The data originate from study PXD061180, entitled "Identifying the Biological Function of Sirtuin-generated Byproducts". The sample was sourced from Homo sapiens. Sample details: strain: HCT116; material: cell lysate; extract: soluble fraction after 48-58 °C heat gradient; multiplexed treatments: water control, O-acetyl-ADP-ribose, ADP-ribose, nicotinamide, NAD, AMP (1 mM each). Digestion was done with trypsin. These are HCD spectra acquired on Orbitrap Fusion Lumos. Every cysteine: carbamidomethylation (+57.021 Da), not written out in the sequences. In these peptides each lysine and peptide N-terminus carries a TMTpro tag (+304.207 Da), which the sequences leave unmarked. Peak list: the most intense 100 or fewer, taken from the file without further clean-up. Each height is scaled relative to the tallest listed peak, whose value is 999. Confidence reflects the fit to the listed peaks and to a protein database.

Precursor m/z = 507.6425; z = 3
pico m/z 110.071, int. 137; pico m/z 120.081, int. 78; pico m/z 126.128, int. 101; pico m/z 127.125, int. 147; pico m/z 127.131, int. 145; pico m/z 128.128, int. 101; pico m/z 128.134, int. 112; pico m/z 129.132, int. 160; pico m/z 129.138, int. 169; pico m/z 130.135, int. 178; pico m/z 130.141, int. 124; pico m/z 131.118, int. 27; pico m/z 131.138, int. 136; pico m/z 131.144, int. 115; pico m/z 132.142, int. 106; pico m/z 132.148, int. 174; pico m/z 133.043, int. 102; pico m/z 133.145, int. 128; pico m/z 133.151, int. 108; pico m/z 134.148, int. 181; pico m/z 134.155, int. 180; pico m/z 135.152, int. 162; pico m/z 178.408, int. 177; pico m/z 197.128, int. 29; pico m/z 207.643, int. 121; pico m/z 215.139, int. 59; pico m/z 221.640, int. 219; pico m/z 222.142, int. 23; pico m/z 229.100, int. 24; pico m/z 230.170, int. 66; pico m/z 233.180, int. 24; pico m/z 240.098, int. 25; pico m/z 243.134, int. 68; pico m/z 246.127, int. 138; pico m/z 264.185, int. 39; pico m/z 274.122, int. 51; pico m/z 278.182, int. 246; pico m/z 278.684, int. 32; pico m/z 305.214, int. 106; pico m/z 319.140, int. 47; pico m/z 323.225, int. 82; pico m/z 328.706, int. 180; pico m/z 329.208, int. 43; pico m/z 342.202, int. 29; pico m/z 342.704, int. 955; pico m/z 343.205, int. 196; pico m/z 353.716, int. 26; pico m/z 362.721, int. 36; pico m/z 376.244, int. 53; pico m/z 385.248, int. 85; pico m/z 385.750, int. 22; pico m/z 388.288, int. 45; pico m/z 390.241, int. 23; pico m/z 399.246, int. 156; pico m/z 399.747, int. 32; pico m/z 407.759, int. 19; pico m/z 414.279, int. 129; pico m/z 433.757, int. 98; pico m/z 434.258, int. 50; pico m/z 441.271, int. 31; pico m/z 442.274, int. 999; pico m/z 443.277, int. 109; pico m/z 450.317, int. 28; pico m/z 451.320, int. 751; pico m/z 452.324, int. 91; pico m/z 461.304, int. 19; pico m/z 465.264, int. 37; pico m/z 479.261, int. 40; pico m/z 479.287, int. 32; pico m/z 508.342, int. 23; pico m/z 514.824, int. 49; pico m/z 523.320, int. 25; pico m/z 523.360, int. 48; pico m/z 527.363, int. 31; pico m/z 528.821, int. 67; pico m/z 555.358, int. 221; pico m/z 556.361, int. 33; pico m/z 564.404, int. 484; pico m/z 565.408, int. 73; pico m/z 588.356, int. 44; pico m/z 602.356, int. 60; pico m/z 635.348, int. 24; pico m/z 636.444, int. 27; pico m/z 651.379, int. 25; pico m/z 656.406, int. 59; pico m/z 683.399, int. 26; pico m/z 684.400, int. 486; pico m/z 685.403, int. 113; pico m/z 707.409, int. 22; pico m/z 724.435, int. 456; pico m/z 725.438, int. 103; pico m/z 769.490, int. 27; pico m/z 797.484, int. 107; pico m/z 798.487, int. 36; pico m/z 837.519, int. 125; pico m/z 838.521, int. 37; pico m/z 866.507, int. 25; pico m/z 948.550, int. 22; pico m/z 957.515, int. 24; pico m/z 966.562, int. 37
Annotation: 110.071 (imm H); 126.128 (tag reporter); 127.125 (tag reporter); 127.131 (tag reporter); 128.128 (tag reporter); 128.134 (tag reporter); 129.132 (tag reporter); 129.138 (tag reporter); 130.135 (tag reporter); 130.141 (tag reporter); 131.138 (tag reporter); 131.144 (tag reporter); 132.142 (tag reporter); 132.148 (tag reporter); 133.145 (tag reporter); 133.151 (tag reporter); 134.148 (tag reporter); 134.155 (tag reporter); 135.152 (tag reporter); 215.139 (internal IE-CO); 221.640 (b1++); 222.142 (b1++ isotope); 243.134 (internal IE); 274.122 (internal MAA); 278.182 (b2++); 278.684 (b2++ isotope); 305.214 (whole tag); 342.704 (b3++); 343.205 (b3++ isotope); 414.279 (a1); 442.274 (b1); 443.277 (b1 isotope); 451.320 (y1); 452.324 (y1 isotope); 479.261 (b6++); 527.363 (a2); 555.358 (b2); 556.361 (b2 isotope); 564.404 (y2); 565.408 (y2 isotope); 656.406 (a3); 684.400 (b3); 685.403 (b3 isotope); 837.519 (y5); 838.521 (y5 isotope); 948.550 (y6-H2O); 957.515 (b6); 966.562 (y6)
ID: HIEMAALK
Estimated probability: 85%
Formula: C56[13C]14H119N13[15N]4O17S
Intensity explained: 73%
Cleavages seen: 5 of 7
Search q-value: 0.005
Neutral mass: 1519.906 Da
Order not shown by the fragments: M4-A6